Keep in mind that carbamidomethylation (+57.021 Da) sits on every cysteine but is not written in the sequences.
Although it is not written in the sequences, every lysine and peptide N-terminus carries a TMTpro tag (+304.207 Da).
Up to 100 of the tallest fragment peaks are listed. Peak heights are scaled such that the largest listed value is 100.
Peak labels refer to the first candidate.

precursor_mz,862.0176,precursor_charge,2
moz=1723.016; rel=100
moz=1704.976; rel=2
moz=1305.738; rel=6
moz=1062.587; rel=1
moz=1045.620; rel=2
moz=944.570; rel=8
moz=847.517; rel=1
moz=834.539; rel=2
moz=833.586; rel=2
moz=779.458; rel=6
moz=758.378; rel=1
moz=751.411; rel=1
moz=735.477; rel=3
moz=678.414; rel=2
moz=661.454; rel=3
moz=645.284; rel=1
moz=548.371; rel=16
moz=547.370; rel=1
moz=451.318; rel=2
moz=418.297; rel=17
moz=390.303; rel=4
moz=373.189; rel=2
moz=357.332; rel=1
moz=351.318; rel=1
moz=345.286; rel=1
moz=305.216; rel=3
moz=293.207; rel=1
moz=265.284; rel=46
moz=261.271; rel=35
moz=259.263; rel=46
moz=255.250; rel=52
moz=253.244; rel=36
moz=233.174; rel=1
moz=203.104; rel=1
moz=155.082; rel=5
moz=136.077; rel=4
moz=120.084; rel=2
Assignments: 451.318: y1 +K, 548.371: y2 +P, 661.454: y3 +I, 847.517: y5 +GE, 944.570: y6 +P, 1045.620: y7 +T, 1305.738: y9 +PY, 418.297: b1 +I, 678.414: b3 +PY, 779.458: b4 +T, 390.303: a1, 1723.016: p, 136.077: Imm-Y, 305.216: cleaved tag
Plausible peptides:
1) IPYTPGEIPK | 99%
Modifications: only the fixed ones; Formula: C69[13C]14H133N13[15N]4O21; Calculated mass: 1722.0213 Da; Explained intensity: 41%; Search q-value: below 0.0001

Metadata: This one is from Cricetulus griseus. The proteins underwent trypsin digestion. What were the spectra measured on? timsTOF Pro.